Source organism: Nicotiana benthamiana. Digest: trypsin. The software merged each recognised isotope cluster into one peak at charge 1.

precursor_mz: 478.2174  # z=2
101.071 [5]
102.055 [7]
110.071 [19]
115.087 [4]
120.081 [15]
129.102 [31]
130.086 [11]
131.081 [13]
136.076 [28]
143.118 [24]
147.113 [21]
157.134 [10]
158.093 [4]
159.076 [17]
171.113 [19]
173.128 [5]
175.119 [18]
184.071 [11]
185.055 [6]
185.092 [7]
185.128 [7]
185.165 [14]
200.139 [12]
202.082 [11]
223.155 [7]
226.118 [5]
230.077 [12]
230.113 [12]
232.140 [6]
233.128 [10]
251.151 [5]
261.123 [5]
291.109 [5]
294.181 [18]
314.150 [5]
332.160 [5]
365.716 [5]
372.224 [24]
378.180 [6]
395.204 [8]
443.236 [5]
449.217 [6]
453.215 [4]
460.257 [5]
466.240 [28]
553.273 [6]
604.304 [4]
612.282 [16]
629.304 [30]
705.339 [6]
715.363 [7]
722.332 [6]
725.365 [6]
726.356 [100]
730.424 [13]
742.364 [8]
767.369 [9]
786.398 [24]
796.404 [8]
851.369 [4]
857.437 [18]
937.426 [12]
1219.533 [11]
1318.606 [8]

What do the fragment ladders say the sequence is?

Precursor m/z 478.2174 at 2+ works out to 954.420 Da neutral mass.

y ladder as read from the C-terminus, with water plus a proton (19.018) as the base:
y1 175.119: +156.101 = R
y2 232.140: +57.021 = G
y3 395.204: +163.064 = Y
y4 466.240: +71.036 = A
y5 629.304: +163.064 = Y
y6 726.356: +97.052 = P
Delta (MH+ - last y): 229.07 = perhaps D + N (order unknown)

So far the sequence reads [229.07]PYAYGR, with masses in place of the unread parts.

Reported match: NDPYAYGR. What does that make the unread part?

ND accounts for the 229.07 gap (calc. 229.070).
Total: 954.420 Da calculated, 954.420 Da from the precursor.

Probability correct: 99%
Assigned peaks:
  136.076 Imm-Y
  158.093 y1-NH3
  175.119 y1
  202.082 a2
  230.077 b2
  232.140 y2
  332.160 int(PYA)
  378.180 y3-NH3
  395.204 y3
  449.217 y4-NH3
  466.240 y4
  612.282 y5-NH3
  629.304 y5
  726.356 y6